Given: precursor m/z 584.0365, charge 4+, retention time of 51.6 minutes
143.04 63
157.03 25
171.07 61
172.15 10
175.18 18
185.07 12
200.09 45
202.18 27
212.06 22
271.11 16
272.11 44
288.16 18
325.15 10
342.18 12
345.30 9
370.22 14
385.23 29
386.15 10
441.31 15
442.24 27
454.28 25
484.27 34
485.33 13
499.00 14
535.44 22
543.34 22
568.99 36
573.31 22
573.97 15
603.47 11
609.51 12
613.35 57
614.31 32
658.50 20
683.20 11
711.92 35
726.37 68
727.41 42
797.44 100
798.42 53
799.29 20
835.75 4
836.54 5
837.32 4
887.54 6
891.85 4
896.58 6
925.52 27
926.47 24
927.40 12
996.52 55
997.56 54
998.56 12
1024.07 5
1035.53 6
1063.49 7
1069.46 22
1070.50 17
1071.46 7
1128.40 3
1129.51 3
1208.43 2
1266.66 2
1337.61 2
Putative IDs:
1. SNPNIHFSVMHPGWADTPAVR, 0.99
Chemical formula: C104H153N31O29S; Matched intensity: 28%; Residues whose order the peaks leave open: S1-N2, P3-I5, F7-V9, M10-H11, P12-A15, A19-V20
Annotation:
143.04 63 unassigned
157.03 25 y1-H2O
171.07 61 unassigned
172.15 10 unassigned
175.18 18 y1
185.07 12 b2-NH3
200.09 45 unassigned
202.18 27 b2
212.06 22 unassigned
271.11 16 a3
272.11 44 y5++
288.16 18 unassigned
325.15 10 unassigned
342.18 12 unassigned
345.30 9 y3
370.22 14 unassigned
385.23 29 a4
386.15 10 unassigned
441.31 15 unassigned
442.24 27 y4
454.28 25 unassigned
484.27 34 unassigned
485.33 13 unassigned
499.00 14 b9++
535.44 22 y10++
543.34 22 y5
568.99 36 unassigned
573.31 22 unassigned
573.97 15 unassigned
603.47 11 y16+++
609.51 12 unassigned
613.35 57 unassigned
614.31 32 unassigned
658.50 20 y6
683.20 11 unassigned
711.92 35 unassigned
726.37 68 unassigned
727.41 42 unassigned
797.44 100 unassigned
798.42 53 unassigned
799.29 20 unassigned
835.75 4 y15++
836.54 5 unassigned
837.32 4 unassigned
887.54 6 unassigned
891.85 4 unassigned
896.58 6 unassigned
925.52 27 unassigned
926.47 24 unassigned
927.40 12 unassigned
996.52 55 b9
997.56 54 unassigned
998.56 12 unassigned
1024.07 5 unassigned
1035.53 6 unassigned
1063.49 7 unassigned
1069.46 22 y10
1070.50 17 y10 iso1
1071.46 7 unassigned
1128.40 3 unassigned
1129.51 3 unassigned
1208.43 2 unassigned
1266.66 2 unassigned
1337.61 2 y12

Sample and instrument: Species sampled: Xenopus laevis. Sample conditions: material: egg extract; extract: biotinylated H3.3 N-terminal tail peptide pull-down, streptavidin beads. Enzyme used for proteolysis: trypsin. The fragmentation method was HCD, and the measurements were made on Orbitrap Fusion. Fragments were measured at unit resolution, so match them within 0.5 m/z.